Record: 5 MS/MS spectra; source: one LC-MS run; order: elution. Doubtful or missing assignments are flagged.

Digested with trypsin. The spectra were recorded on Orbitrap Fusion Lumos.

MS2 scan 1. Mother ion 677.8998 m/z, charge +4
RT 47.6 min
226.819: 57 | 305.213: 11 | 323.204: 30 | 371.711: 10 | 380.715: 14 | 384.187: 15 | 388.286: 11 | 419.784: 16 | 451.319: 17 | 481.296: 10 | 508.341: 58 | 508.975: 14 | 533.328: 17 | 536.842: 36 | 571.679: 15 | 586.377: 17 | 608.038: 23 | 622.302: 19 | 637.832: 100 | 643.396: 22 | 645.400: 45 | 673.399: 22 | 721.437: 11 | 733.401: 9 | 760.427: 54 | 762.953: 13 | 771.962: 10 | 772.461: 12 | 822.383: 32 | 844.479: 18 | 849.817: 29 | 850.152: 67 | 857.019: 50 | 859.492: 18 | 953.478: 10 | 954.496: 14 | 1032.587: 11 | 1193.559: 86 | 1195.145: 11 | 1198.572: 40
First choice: (tmtpro)-TK(tmtpro)PHVNVGTIGHVDHGK(tmtpro), probability 0.99
Modified residues: a TMTpro tag on the N-terminus, a TMTpro tag on K2 and a TMTpro tag on K17; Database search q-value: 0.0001; Precursor neutral mass: 2707.570 Da
Peak annotations: 508.341 y2, 760.427 y4, 857.019 b11²⁺, 645.400 y3, 536.842 b4²⁺, 323.204 y3²⁺, 673.399 precursor-H2O⁴⁺, 643.396 b6²⁺, 859.492 y5, 586.377 b5²⁺, 451.319 y1, 419.784 b2²⁺, 571.679 b11³⁺, 380.715 y4²⁺, 762.953 b9-H2O²⁺, 772.461 b9²⁺ 13C, 305.213 intact tag, 1032.587 b14²⁺, 721.437 b8²⁺, 481.296 b8³⁺, 371.711 y4-H2O²⁺, 771.962 b9²⁺

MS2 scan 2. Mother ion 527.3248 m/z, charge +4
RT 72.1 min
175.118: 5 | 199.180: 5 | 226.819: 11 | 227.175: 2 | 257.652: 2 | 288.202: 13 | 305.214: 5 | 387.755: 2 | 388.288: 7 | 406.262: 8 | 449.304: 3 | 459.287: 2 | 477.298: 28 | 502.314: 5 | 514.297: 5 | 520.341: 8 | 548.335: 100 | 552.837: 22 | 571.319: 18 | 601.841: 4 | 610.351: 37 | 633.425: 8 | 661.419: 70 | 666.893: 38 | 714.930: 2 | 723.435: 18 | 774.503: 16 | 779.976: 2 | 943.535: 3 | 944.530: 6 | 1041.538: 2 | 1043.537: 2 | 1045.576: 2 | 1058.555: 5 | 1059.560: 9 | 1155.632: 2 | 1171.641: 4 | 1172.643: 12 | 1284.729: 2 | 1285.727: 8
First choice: (tmtpro)-TAAILLDTK(tmtpro)GPEIR, probability 0.99
Modified residues: a TMTpro tag on the N-terminus and a TMTpro tag on K9; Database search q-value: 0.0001; Precursor neutral mass: 2105.270 Da
Peak annotations: 548.335 b3, 661.419 b4, 666.893 y9²⁺, 610.351 y8²⁺, 477.298 b2, 552.837 y7²⁺, 723.435 y10²⁺, 571.319 y5, 774.503 b5, 288.202 y2, 633.425 a4, 406.262 b1, 520.341 a3, 502.314 y6²⁺, 514.297 y4, 305.214 intact tag, 175.118 y1, 199.180 int(IL-CO), 601.841 y8-NH3²⁺, 449.304 a2, 257.652 y4²⁺, 779.976 y11²⁺, 227.175 int(IL), 459.287 b2-H2O

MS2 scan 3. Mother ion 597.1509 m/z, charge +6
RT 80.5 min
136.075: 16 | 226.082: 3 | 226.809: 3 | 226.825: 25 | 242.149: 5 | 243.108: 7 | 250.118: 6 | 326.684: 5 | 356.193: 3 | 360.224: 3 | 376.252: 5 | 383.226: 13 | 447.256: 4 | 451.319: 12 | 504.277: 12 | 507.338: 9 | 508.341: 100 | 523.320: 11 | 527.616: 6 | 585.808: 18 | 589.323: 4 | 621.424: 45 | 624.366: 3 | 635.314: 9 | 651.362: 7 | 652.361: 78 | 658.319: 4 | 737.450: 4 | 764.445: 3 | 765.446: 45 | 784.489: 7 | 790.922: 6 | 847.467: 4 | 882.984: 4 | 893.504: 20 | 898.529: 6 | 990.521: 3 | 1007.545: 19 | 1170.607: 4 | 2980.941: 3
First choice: (tmtpro)-HIEYSLPHVAELALGGTAVGTGLNTHPEYAR, probability 0.60
Precursor neutral mass: 3576.862 Da
Peak annotations: 136.075 immonium Y, 635.314 y5, 527.616 b11³⁺, 790.922 b11²⁺, 882.984 b13²⁺, 658.319 y12²⁺, 847.467 b4, 990.521 y20-H2O²⁺

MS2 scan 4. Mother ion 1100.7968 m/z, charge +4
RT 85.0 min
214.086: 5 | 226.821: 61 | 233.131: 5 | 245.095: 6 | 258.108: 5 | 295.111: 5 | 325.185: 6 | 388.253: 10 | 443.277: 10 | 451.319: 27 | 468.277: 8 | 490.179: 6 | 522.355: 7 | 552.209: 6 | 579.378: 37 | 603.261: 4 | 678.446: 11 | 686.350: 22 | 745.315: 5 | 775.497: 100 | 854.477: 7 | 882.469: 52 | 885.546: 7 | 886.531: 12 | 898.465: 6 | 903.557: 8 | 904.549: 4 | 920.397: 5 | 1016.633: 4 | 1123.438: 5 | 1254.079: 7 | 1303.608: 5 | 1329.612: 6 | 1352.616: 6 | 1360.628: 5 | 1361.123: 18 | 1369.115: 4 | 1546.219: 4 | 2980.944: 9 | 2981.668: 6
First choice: (tmtpro)-YSMPVPMM(ox)NIINGGEHADNNVDIQEFM(ox)IQPVGAK(tmtpro), probability 0.40; else (tmtpro)-YSMPVPM(ox)MNIINGGEHADNNVDIQEFM(ox)IQPVGAK(tmtpro), probability 0.35; else (tmtpro)-YSMPVPM(ox)M(ox)NIINGGEHADNNVDIQEFMIQPVGAK(tmtpro), probability 0.10
Precursor neutral mass: 4399.158 Da
Peak annotations under the best match: 775.497 y5, 882.469 b5, 579.378 y3, 451.319 y1, 686.350 b3, 886.531 y6-NH3, 678.446 y4, 388.253 y5²⁺, 468.277 b1, 903.557 y6, 854.477 a5, 522.355 y2, 325.185 int(QPV), 552.209 int(QEFM(ox)), 490.179 int(PMM(ox)N), 1360.628 b22²⁺, 295.111 int(FM(ox)), 258.108 int(QE), 1016.633 y7, 603.261 int(PMM(ox)NI)

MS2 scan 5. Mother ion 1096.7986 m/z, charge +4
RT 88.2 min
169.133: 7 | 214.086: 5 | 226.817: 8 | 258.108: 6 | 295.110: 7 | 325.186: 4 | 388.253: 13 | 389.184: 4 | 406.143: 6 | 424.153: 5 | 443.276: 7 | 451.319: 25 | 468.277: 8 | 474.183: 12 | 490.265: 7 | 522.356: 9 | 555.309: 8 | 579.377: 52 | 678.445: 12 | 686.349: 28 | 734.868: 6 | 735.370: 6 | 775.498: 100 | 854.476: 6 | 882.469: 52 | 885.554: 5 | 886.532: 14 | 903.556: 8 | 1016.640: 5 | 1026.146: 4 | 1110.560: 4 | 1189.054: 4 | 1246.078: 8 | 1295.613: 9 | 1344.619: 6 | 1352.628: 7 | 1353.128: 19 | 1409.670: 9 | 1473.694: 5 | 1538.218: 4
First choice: (tmtpro)-YSMPVPMMNIINGGEHADNNVDIQEFM(ox)IQPVGAK(tmtpro), probability 0.85
Modified residues: a TMTpro tag on the N-terminus, oxidation on M27 and a TMTpro tag on K34; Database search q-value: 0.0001; Precursor neutral mass: 4383.165 Da
Peak annotations: 775.498 y5, 579.377 y3, 882.469 b5, 686.349 b3, 451.319 y1, 1353.128 b22²⁺ 13C, 886.532 y6-NH3, 388.253 y5²⁺, 678.445 y4, 474.183 int(PMMN), 522.356 y2, 468.277 b1, 555.309 b2, 903.556 y6, 1352.628 b22²⁺, 295.110 int(FM(ox)), 258.108 int(QE), 406.143 int(EFM(ox)-H2O), 854.476 a5, 1016.640 y7, 424.153 int(EFM(ox)), 325.186 int(QPV), 389.184 int(M(ox)IQ), 1110.560 b7